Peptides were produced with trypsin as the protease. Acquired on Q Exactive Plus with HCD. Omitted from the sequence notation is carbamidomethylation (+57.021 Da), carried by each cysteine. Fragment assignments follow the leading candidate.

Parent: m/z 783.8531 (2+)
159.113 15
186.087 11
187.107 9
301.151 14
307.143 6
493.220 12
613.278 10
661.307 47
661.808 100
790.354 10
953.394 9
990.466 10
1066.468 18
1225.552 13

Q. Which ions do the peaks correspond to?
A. a2 (159.113), b3 (301.151), y3 (493.220), y7 (953.394), b2 (187.107), y2 (307.143)

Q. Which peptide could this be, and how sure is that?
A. SVNAELCTQAWCK (high, 99%)

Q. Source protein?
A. Cap-specific mRNA (nucleoside-2'-O-)-methyltransferase 2 (CMTR2, Q8IYT2), residues 105 to 117.